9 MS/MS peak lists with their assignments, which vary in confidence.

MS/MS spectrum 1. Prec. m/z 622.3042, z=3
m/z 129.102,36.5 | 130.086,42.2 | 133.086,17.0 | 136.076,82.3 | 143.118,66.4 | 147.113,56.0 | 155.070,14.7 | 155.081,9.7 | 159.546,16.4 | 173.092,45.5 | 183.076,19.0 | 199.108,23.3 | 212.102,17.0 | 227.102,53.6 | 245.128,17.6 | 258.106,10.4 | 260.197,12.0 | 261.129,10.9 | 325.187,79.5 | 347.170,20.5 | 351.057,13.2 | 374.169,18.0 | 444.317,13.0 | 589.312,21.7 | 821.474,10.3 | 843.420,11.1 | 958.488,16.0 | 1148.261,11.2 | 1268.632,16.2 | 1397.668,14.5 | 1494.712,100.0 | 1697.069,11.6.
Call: EAGIPEFYDYDVALIK and a sodium ion in place of a proton (+21.982 Da), position not fixed by the fragments
Confidence in the match: strong, 90%
Could also be: none in contention
What each peak is: [(147.113, "y1"), (260.197, "y2"), (444.317, "y4"), (821.474, "y7"), (958.488, "y8"), (1268.632, "y10"), (1397.668, "y11"), (1494.712, "y12"), (258.106, "b3"), (129.102, "y1-H2O"), (130.086, "y1-NH3"), (183.076, "b2-H2O"), (173.092, "a2"), (199.108, "internal PE-CO"), (227.102, "internal PE"), (374.169, "internal PEF"), (136.076, "immonium Y")]

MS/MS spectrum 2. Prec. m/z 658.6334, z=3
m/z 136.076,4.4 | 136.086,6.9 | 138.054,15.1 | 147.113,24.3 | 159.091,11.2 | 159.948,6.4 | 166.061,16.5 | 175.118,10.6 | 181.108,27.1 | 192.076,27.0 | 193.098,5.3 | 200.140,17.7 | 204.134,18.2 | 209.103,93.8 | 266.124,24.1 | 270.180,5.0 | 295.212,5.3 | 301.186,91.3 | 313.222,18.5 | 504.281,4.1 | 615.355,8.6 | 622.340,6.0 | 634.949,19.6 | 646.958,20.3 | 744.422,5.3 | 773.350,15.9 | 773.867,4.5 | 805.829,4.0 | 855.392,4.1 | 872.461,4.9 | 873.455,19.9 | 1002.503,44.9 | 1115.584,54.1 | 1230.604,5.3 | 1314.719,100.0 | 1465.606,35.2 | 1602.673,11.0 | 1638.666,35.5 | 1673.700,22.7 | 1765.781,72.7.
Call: AHGYGEESEEERGLEPGK
Confidence in the match: strong, 90%
Could also be: none in contention
PTMs: none | Precursor mass error: +1.1 ppm | Intensity explained: 45% | Specificity: one end was not made by the enzyme
What each peak is: [(147.113, "y1"), (204.134, "y2"), (301.186, "y3"), (1230.604, "y11"), (773.350, "y14++"), (1765.781, "y16"), (634.949, "y17+++"), (209.103, "b2"), (266.124, "b3"), (1673.700, "b15"), (181.108, "a2"), (136.076, "immonium Y")]

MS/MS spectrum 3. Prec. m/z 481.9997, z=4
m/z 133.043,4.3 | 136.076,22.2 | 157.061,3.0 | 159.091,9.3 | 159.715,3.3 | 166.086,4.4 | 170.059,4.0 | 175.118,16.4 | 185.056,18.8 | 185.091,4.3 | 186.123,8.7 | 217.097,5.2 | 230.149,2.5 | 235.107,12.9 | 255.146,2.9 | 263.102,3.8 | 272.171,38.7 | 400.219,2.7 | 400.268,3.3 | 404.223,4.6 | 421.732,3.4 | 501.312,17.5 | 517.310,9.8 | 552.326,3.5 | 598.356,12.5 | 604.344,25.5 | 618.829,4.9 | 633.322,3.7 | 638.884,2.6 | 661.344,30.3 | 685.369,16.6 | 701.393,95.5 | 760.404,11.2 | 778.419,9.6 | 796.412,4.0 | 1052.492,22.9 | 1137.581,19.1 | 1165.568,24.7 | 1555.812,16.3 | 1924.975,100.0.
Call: SN(-nh3)GKWDRPQIVC(cam)TKPR
Confidence in the match: moderate, 70%
Could also be: none in contention
What each peak is: [(175.118, "y1"), (272.171, "y2"), (400.268, "y3"), (501.312, "y4"), (661.344, "y5"), (760.404, "y6"), (685.369, "y11++"), (1555.812, "y12"), (778.419, "y12++"), (421.732, "y13++++"), (185.056, "b2"), (1052.492, "b9"), (1165.568, "b10"), (255.146, "y2-NH3"), (157.061, "a2"), (1137.581, "a10"), (1924.975, "p"), (133.043, "immonium C(cam)"), (159.091, "immonium W")]

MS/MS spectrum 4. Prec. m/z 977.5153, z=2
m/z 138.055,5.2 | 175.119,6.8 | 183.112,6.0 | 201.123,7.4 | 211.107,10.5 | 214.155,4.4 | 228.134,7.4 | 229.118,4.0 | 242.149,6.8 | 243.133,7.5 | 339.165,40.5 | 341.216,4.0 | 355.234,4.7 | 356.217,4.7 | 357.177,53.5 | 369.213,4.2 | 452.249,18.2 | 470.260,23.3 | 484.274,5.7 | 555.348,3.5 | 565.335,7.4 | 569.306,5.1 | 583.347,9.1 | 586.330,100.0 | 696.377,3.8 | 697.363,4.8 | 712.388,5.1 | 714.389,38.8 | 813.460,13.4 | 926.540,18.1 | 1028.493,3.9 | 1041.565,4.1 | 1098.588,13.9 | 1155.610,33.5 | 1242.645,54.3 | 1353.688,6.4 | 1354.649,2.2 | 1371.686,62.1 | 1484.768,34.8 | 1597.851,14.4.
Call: LQ(deam)QVLEVRTTPMSHWK
Confidence in the match: very weak, 30%
Could also be: none in contention
What each peak is: [(1242.645, "y10"), (1371.686, "y11"), (243.133, "b2"), (470.260, "b4"), (583.347, "b5"), (712.388, "b6"), (484.274, "b8++"), (1484.768, "b13"), (1353.688, "y11-H2O"), (1354.649, "y11-NH3"), (452.249, "b4-H2O"), (565.335, "b5-H2O"), (555.348, "a5"), (341.216, "internal QVL"), (357.177, "internal Q(deam)QV")]

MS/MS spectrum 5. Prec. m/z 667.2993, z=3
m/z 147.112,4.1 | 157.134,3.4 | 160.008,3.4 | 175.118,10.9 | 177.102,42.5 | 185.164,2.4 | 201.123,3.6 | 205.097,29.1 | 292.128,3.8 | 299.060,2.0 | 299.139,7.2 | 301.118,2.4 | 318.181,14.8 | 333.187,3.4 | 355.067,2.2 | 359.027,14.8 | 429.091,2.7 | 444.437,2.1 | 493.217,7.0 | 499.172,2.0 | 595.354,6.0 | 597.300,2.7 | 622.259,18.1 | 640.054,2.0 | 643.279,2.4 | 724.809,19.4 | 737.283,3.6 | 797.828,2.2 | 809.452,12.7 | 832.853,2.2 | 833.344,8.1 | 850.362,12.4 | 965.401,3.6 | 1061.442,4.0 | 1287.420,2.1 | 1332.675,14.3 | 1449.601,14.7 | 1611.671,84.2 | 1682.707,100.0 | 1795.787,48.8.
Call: GFLAYYQAVDLDEC(cam)ASR with a sodium ion in place of a proton (+21.982 Da) (unlocalised)
Confidence in the match: strong, 90%
Could also be: none in contention
What each peak is: [(175.118, "y1"), (333.187, "y3"), (493.217, "y4"), (622.259, "y5"), (737.283, "y6"), (850.362, "y7"), (643.279, "y11++"), (724.809, "y12++"), (1611.671, "y13"), (1682.707, "y14"), (1795.787, "y15"), (205.097, "b2"), (318.181, "b3"), (833.344, "y7-NH3"), (797.828, "y13-NH3++"), (832.853, "y14-H2O++"), (177.102, "a2"), (292.128, "internal YQ")]

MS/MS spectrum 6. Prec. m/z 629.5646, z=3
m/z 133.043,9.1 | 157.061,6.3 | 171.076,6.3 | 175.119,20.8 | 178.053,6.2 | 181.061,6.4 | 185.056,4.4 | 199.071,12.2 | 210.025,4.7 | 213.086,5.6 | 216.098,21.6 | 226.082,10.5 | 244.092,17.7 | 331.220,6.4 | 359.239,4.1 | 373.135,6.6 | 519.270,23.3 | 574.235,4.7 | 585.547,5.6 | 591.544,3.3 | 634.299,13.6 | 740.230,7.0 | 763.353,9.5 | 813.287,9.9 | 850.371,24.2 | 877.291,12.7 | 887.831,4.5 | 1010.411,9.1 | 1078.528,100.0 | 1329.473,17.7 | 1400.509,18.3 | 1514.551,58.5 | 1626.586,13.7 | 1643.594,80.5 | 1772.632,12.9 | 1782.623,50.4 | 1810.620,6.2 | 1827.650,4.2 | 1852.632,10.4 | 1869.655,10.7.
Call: no peptide assigned

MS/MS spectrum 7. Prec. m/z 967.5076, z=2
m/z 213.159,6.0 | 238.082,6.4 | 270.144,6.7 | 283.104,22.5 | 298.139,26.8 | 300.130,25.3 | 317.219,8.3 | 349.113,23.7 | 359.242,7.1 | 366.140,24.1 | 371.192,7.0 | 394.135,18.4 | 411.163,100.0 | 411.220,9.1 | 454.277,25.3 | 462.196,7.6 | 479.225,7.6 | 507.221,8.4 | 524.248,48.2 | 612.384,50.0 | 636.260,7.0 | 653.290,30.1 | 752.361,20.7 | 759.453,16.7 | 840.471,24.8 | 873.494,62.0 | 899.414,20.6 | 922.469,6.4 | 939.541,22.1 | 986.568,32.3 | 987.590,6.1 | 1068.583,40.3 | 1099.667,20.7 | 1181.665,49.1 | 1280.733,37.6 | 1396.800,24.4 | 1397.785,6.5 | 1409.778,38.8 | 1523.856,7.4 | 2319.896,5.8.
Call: no peptide assigned

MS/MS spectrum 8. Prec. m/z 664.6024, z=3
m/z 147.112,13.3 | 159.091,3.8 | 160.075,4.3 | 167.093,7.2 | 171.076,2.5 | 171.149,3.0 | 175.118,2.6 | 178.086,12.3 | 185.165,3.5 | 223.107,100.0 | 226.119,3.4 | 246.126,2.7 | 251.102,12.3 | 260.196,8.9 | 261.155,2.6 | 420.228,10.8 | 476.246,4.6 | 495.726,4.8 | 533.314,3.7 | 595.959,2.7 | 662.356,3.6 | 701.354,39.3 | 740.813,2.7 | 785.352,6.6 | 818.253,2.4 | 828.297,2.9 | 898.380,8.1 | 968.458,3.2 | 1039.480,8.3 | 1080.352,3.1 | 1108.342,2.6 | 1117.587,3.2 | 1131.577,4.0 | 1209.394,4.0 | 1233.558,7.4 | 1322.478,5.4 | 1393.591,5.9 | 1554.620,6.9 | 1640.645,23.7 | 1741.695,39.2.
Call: SYTSC(cam)C(cam)H(cam)DFDELC(cam)LK
Confidence in the match: moderate, 75%
Could also be: none in contention
What each peak is: [(147.112, "y1"), (260.196, "y2"), (420.228, "y3"), (533.314, "y4"), (662.356, "y5"), (1039.480, "y8"), (1233.558, "y9"), (1393.591, "y10"), (1640.645, "y12"), (1741.695, "y13"), (251.102, "b2"), (223.107, "a2")]

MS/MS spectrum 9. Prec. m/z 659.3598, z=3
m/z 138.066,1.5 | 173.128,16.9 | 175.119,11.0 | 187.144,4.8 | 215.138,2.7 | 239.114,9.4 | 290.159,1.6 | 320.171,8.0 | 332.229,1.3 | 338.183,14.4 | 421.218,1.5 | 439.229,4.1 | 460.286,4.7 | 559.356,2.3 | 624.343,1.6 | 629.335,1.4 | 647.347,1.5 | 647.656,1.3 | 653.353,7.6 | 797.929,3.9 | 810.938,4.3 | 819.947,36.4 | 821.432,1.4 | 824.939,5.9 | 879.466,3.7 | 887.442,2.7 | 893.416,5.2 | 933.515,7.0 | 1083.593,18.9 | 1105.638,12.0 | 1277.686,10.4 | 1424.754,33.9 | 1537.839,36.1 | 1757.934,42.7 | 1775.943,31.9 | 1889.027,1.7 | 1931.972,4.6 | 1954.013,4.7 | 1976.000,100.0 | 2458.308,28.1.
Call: unidentified

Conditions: The sample originates from Homo sapiens. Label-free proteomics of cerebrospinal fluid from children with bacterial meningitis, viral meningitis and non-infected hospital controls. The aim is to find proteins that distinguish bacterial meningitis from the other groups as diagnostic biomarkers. Proteolysis: trypsin. Measured on Q Exactive. Note that fragments of known charge are reported as if singly charged.